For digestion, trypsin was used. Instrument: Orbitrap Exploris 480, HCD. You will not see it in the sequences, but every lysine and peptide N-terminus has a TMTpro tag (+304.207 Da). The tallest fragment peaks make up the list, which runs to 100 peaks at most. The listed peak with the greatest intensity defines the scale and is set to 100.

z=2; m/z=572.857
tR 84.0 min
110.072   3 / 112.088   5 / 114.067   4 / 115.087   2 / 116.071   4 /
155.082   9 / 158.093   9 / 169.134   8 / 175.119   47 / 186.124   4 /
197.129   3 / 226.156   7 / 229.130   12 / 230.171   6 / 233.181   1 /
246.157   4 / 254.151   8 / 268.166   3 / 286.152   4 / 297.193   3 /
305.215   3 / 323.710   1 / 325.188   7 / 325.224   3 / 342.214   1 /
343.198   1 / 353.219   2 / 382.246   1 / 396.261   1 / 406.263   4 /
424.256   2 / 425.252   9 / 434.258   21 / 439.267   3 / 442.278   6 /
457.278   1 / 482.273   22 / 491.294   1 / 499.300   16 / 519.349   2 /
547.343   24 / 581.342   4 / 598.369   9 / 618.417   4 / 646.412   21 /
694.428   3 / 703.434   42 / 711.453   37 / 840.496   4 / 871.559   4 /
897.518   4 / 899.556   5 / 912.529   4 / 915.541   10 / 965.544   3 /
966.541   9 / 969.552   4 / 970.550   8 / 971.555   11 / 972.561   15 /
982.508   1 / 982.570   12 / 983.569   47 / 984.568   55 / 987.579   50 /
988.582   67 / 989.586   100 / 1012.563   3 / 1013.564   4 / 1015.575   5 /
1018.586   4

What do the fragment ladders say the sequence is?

A neutral mass of 1143.699 Da follows from the precursor at m/z 572.857 with charge 2+.

The y ladder begins at 19.018 (water plus a proton) and is read from the C-terminus:
y1 175.119: +156.101 = R
y2 246.157: +71.038 = A
y4 442.278: +196.121 = a gap that fits P + V (order open)
y5 499.300: +57.022 = G
y6 598.369: +99.069 = V
y7 711.453: +113.084 = L/I
From the final y ion to the full peptide (MH+): 433.25 = E with the terminal +304.21

b series read N-terminus first; origin at a proton (1.007):
b1 434.258: +433.251 = E with the terminal +304.21
b2 547.343: +113.085 = L/I
b3 646.412: +99.069 = V
b4 703.434: +57.022 = G
b6 899.556: +196.122 = a gap that fits P + V (order open)
Beyond the last b ion, up to the whole peptide (MH+, less water): 227.14 = a gap that fits A + R, or L/I + N, or Q + V (order open)

From these steps alone: ELVG(196.122 Da)AR. Read L as L or I.

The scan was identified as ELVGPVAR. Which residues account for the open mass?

Gap 196.122 -> PV (196.121)
Peptide mass: 1143.694 Da (calculated).

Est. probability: 99%
Fragment ions: 112.088 immonium R-NH3, 158.093 y1-NH3, 175.119 y1, 229.130 y2-NH3, 246.157 y2, 254.151 internal VGP, 268.166 internal PVA, 305.215 whole tag, 325.188 internal GPVA, 353.219 internal VGPV, 406.263 a1, 425.252 y4-NH3, 434.258 b1, 442.278 y4, 482.273 y5-NH3, 499.300 y5, 519.349 a2, 547.343 b2, 581.342 y6-NH3, 598.369 y6, 618.417 a3, 646.412 b3, 694.428 y7-NH3, 703.434 b4, 711.453 y7, 871.559 a6, 899.556 b6